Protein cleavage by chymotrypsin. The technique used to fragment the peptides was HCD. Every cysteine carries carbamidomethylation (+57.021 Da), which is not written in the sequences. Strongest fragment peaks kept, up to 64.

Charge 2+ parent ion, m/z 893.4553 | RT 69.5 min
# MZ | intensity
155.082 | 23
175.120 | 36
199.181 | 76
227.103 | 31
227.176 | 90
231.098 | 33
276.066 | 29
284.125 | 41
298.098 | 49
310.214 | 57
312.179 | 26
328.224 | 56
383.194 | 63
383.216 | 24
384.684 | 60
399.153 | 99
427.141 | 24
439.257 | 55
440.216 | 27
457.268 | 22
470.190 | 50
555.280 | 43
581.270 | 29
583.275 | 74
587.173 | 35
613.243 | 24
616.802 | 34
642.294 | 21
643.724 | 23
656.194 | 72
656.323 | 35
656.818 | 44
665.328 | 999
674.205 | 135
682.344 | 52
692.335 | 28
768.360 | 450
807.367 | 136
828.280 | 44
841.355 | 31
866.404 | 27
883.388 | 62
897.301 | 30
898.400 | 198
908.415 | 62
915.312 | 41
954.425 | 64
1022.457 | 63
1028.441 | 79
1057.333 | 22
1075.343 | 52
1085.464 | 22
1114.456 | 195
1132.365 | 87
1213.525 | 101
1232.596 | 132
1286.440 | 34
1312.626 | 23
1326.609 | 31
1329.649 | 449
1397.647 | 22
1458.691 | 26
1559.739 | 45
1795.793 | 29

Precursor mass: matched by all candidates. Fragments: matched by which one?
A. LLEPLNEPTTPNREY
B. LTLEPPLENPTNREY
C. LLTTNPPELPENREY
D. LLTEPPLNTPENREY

D.

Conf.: secure, 99%
Marked peaks: 581.270 [y4]; 807.367 [y6]; 908.415 [y7]; 1022.457 [y8]; 1232.596 [y10]; 616.802 [y10^2]; 1329.649 [y11]; 665.328 [y11^2]; 1458.691 [y12]; 1559.739 [y13]; 227.176 [b2]; 328.224 [b3]; 457.268 [b4]; 1312.626 [y11-NH3]; 656.323 [y11-H2O^2]; 656.818 [y11-NH3^2]; 310.214 [b3-H2O]; 439.257 [b4-H2O]; 199.181 [a2]; 227.103 [internal EP]; 231.098 [internal TE]